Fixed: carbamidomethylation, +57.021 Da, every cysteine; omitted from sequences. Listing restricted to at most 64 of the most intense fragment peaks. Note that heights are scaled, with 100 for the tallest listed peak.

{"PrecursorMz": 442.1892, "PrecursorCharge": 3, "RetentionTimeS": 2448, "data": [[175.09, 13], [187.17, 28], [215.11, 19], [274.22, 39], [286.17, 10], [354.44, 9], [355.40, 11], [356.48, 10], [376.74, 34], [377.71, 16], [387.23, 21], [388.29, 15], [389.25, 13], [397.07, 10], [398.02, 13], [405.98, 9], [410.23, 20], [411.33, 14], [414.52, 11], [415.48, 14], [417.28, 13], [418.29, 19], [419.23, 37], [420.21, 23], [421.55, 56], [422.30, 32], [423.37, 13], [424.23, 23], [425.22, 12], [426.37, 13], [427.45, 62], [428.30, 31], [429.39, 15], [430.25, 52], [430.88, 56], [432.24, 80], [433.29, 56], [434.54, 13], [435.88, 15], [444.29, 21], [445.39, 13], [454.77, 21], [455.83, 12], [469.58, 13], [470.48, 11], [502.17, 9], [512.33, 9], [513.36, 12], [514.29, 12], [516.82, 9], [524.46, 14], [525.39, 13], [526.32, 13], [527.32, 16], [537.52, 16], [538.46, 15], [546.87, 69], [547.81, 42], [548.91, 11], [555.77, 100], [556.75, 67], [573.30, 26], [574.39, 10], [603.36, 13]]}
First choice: WQEEYNGGEGR 0.60
Neutral mass: 1323.546 Da
Matched peaks: 175.09 y1+, 418.29 y4+, 376.74 y7++, 444.29 b3+, 573.30 b4+, 574.39 b4+ isotope

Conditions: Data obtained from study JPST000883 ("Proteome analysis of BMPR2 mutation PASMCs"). The specimen is from Mus musculus. The sample: material: pulmonary artery smooth muscle cells; genotype: BMPR2 mutant, PERK conditional knockout; treatment: hypoxia. Peptides were generated by digestion with trypsin. What were the spectra measured on? Orbitrap Fusion ETD. Fragments were measured at unit resolution, so match them within 0.5 m/z.